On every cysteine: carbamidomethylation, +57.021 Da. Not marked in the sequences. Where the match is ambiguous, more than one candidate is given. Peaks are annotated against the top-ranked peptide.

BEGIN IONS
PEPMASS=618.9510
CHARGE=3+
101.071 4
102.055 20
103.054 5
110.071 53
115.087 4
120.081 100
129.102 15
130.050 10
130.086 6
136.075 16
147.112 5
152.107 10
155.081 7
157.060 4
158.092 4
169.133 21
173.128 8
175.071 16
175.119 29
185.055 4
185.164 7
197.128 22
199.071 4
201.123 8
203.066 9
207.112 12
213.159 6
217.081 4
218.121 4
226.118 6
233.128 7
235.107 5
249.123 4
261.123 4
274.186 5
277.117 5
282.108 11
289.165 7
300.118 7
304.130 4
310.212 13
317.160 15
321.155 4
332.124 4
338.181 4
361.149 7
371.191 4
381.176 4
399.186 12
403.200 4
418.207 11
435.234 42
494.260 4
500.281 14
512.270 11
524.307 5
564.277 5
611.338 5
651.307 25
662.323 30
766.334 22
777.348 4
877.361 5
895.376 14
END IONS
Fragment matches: [(175.119, "y1"), (338.181, "y2"), (435.234, "y3"), (218.121, "y3^2"), (564.277, "y4"), (651.307, "y5"), (766.334, "y6"), (895.376, "y7"), (203.066, "b2"), (300.118, "b3"), (399.186, "b4"), (512.270, "b5"), (611.338, "b6"), (158.092, "y1-NH3"), (321.155, "y2-NH3"), (418.207, "y3-NH3"), (877.361, "y7-H2O"), (185.055, "b2-H2O"), (282.108, "b3-H2O"), (381.176, "b4-H2O"), (494.260, "b5-H2O"), (175.071, "a2"), (371.191, "a4"), (169.133, "internal PV-CO"), (185.164, "internal VL-CO"), (197.128, "internal PV"), (199.071, "internal SE-H2O"), (207.112, "internal SF-CO"), (213.159, "internal VL"), (217.081, "internal SE"), (233.128, "internal PY-CO"), (235.107, "internal SF"), (249.123, "internal FE-CO"), (261.123, "internal PY"), (277.117, "internal FE"), (310.212, "internal PVL"), (524.307, "internal PVLVD"), (102.055, "Imm-E"), (120.081, "Imm-F"), (136.075, "Imm-Y")]
Assignment: DSPVLVDSFEDSEPYR (confidence 99%)
Modified residues: none | Precursor mass error: -0.4 ppm | Intensity explained: 68% | Bonds covered: 12 of 15 | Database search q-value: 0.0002 | Protein match: Histidine-rich glycoprotein (Hrg, Q99PS8) | Protein's organism: Rattus norvegicus | Measured neutral mass: 1853.831 Da

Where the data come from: The sample analysed here came from Rattus norvegicus. Proteolysis: trypsin.